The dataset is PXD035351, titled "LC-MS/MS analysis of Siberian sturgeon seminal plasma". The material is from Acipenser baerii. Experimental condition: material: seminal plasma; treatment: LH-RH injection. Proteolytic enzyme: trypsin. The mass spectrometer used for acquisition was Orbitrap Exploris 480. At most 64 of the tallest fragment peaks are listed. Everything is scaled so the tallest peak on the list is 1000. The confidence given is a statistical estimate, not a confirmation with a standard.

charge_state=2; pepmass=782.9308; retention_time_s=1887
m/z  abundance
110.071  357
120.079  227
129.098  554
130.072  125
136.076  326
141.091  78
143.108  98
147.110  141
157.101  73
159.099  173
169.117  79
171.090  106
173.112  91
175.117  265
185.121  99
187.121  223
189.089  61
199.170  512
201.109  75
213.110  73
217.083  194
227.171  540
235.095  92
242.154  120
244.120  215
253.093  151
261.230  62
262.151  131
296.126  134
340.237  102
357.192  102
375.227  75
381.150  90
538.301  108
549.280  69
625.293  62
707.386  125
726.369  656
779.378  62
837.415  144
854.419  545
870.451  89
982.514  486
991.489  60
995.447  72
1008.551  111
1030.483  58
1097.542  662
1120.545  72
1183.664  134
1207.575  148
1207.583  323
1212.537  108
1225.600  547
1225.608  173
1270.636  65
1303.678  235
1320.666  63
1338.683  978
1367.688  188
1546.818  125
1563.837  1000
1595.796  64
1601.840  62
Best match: ILLQDKQGMYLSR - very high, 99%
Share of listed intensity explained: 34%
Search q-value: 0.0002
Precursor neutral mass: 1563.847 Da
Annotated peaks:
m/z 136.076: imm. Y
m/z 175.117: y1
m/z 262.151: y2
m/z 538.301: y4
m/z 549.280: y9^2+
m/z 854.419: y7
m/z 982.514: y8
m/z 1097.542: y9
m/z 1207.583: y10-H2O
m/z 1225.600: y10
m/z 1320.666: y11-H2O
m/z 1338.683: y11